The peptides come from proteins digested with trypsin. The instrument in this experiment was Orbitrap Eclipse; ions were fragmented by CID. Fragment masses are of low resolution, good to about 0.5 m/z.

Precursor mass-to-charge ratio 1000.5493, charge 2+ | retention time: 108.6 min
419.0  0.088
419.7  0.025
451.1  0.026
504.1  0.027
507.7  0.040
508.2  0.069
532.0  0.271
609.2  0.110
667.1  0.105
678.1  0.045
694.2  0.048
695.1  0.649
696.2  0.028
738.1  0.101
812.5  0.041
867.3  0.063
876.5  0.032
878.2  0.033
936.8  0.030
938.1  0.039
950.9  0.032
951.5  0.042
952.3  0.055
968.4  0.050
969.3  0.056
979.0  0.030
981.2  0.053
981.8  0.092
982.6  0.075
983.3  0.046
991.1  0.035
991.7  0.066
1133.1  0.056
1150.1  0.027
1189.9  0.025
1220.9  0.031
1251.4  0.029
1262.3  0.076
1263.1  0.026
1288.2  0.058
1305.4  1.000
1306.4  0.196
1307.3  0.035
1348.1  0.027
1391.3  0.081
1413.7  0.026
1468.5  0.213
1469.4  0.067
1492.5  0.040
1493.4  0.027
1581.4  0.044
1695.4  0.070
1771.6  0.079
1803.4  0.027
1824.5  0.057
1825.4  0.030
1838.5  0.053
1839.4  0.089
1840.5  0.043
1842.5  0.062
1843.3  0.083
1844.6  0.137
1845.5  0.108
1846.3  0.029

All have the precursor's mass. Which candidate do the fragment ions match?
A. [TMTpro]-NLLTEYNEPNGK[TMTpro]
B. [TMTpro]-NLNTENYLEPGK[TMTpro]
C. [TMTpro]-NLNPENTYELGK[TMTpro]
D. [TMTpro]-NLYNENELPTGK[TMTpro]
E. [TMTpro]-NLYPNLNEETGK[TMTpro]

E, i.e. [TMTpro]-NLYPNLNEETGK[TMTpro]. Matched b and y fragment ions: 8 for A, 9 for B, 9 for C, 12 for D and 15 for E.

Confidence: almost certain, 99%
Peaks accounted for: 1305.4 y9, 695.1 b3, 532.0 b2, 1468.5 y10, 1306.4 y9 isotope, 609.2 y3, 667.1 a3, 738.1 y4, 419.0 b1, 1391.3 b9, 1262.3 b8, 508.2 y2, 1469.4 y10 isotope, 867.3 y5, 981.2 y6, 678.1 b3-17, 1581.4 y11, 1492.5 b10, 878.2 a5, 696.2 b3 isotope, 504.1 a2, 1493.4 b10 isotope, 451.1 y1